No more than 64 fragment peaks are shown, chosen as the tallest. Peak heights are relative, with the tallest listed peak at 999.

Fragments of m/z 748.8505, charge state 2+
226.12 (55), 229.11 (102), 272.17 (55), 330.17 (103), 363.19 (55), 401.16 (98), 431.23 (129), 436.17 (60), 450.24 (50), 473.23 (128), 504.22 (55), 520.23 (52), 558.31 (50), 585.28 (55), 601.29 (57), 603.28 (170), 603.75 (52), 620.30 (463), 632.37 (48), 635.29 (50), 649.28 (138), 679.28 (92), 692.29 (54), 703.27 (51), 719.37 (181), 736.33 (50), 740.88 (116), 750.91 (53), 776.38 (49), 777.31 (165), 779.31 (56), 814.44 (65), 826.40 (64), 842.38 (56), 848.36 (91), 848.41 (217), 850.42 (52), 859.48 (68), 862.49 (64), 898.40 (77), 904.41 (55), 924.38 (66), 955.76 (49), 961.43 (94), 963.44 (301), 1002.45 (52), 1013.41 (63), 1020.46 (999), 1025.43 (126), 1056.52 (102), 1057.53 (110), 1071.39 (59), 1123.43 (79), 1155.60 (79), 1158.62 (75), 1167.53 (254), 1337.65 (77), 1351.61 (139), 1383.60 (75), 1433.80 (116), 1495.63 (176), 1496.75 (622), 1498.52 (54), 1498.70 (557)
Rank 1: LN(+0.98)TFGDEVFNDPK
ID confidence: 98%
PTMs: deamidation on N2
Calculated mass: 1495.6831 Da
Explained intensity: 39%
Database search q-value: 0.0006
Protein match: Laminin subunit gamma-1 (Lamc1, F8VQJ3)
Residues: 254-266
Protein's organism: Mus musculus
Observed mass: 1495.686 Da
Annotated peaks: 473.23 = y4 | 620.30 = y5 | 719.37 = y6 | 848.41 = y7 | 963.44 = y8 | 1020.46 = y9 | 1167.53 = y10 | 1383.60 = y12 | 692.29 = y12^2+ | 330.17 = b3 | 649.28 = b6 | 603.28 = y5-NH3 | 1002.45 = y9-H2O

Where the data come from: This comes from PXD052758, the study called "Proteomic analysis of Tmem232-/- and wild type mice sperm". The analysed material came from Mus musculus. Sample details: material: sperm from caudal epididymis; time: 8 weeks old; multiplexed genotypes: Tmem232 knockout and wild type. Digestion was done with trypsin. The experiment used timsTOF Pro as its mass spectrometer. The peak lists were processed by MaxQuant, which moves fragments of known charge to their 1+ m/z.